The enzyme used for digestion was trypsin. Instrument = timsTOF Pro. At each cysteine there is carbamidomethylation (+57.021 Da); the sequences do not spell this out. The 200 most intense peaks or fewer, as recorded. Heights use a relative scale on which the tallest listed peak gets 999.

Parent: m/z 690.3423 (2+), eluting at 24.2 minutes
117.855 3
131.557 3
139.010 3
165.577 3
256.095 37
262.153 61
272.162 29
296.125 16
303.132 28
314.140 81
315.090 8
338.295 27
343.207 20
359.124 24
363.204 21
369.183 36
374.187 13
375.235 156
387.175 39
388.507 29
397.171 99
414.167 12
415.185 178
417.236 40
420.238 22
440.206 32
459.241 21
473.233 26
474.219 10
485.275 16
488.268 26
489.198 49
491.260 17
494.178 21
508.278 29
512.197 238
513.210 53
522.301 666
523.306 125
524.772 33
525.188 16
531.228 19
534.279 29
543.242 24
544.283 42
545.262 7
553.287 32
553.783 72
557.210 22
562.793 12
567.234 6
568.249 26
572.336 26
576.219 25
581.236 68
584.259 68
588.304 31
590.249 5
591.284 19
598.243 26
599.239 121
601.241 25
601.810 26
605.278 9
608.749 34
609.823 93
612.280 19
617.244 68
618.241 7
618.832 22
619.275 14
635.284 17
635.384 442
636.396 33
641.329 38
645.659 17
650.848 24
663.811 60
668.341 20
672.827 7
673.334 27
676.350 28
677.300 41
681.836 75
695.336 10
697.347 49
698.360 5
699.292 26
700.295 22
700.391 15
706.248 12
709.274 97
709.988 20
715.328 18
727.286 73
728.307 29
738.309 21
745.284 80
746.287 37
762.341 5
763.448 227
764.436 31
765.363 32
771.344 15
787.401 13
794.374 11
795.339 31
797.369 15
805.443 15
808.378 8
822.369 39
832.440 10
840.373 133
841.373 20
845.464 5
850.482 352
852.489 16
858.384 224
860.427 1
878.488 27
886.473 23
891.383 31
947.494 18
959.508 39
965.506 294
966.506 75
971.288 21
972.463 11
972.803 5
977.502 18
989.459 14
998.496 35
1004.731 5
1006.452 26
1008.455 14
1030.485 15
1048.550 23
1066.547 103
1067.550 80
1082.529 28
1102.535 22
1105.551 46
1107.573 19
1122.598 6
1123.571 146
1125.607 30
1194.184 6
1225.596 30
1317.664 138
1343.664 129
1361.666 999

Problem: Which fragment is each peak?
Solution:
y2	262.153
y3	375.235
y4	522.301
y5	635.384
y6	763.448
y7	850.482
y8	965.506
y9	1066.547
y10	1123.571
y11++	618.832
b3	314.140
b4	415.185
b6	617.244
b8	858.384
y7-NH3++	417.236
y8-H2O	947.494
y9-H2O	1048.550
y9-H2O++	524.772
y10-H2O	1105.551
y10-H2O++	553.287
y10-NH3++	553.783
y11-H2O++	609.823
b3-H2O	296.125
b4-H2O	397.171
b5-H2O	512.197
b6-H2O	599.239
b7-H2O	727.286
b8-H2O	840.373
prec-NH3++	681.836
int LGT	272.162
y4 isotope	523.306
b8-H2O isotope	841.373
y8 isotope	966.506
y9 isotope	1067.550

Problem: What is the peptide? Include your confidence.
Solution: [Formyl]-DLGTDSQIFISR, probability 90%